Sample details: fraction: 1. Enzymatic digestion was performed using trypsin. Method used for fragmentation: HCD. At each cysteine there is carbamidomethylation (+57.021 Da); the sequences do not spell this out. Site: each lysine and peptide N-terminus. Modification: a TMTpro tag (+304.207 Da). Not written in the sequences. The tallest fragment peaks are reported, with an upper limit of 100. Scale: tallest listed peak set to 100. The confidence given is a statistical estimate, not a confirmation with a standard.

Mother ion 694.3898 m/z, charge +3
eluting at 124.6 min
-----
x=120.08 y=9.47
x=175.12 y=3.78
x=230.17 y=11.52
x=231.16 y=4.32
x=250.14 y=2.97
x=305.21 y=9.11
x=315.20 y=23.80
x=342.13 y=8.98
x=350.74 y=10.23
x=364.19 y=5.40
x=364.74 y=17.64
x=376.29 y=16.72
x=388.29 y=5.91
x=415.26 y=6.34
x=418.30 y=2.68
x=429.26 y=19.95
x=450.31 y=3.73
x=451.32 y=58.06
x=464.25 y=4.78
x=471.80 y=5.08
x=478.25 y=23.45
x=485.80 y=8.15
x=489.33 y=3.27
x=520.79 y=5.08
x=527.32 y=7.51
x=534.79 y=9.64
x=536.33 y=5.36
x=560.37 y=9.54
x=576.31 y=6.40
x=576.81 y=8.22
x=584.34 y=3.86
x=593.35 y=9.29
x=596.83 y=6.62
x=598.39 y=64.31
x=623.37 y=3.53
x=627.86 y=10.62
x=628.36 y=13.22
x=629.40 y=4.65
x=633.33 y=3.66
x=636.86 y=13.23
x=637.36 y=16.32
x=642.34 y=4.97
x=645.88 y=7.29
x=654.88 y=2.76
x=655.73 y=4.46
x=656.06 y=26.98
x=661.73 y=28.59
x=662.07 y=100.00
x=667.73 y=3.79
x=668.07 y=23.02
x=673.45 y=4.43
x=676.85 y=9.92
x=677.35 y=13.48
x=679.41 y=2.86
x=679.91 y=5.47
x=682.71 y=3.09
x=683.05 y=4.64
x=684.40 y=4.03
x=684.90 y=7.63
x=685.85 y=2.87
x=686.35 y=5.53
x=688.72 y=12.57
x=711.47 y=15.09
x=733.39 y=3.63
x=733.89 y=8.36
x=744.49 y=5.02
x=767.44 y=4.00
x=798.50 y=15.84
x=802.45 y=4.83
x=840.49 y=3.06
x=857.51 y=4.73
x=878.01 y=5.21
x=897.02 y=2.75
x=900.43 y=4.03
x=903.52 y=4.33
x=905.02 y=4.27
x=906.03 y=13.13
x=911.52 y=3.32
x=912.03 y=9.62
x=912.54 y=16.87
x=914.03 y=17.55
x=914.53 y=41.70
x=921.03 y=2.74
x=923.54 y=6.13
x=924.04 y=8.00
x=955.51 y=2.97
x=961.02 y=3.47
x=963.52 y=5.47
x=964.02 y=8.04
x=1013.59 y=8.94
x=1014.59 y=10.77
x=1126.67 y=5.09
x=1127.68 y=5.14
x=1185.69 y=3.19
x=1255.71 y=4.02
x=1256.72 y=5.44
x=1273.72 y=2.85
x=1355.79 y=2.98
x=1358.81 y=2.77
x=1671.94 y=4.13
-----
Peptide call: RVS(+79.97)VELTNSLFK
Match confidence: 99%
Formula: C78[13C]14H156N19[15N]4O28P
Monoisotopic mass: 2080.1579 Da
Cleavages seen: 10 of 11
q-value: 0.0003
Measured neutral mass: 2080.148 Da
Residues the ladder does not order: V2-S3
Fragment ions: 451.32 y1 | 598.39 y2 | 711.47 y3 | 798.50 y4 | 912.54 y5 | 1013.59 y6 | 1126.67 y7 | 1255.71 y8 | 628.36 y8^2 | 231.16 b1^2 | 364.19 b3^2 | 478.25 b5^2 | 534.79 b6^2 | 642.34 b8^2 | 685.85 b9^2 | 629.40 b3-H3PO4 | 315.20 b3-H3PO4^2 | 364.74 b4-H3PO4^2 | 857.51 b5-H3PO4 | 429.26 b5-H3PO4^2 | 485.80 b6-H3PO4^2 | 536.33 b7-H3PO4^2 | 576.31 b7-H2O^2 | 1185.69 b8-H3PO4 | 593.35 b8-H3PO4^2 | 633.33 b8-H2O^2 | 636.86 b9-H3PO4^2 | 676.85 b9-H2O^2 | 733.39 b10-H2O^2 | 661.73 precursor-H3PO4^3 | 688.72 precursor-NH3^3 | 120.08 imm. F | 305.21 intact tag | 576.81 b7-H2O^2+i | 637.36 b9-H3PO4^2+i | 677.35 b9-H2O^2+i | 1014.59 y6+i | 1127.68 y7+i | 1256.72 y8+i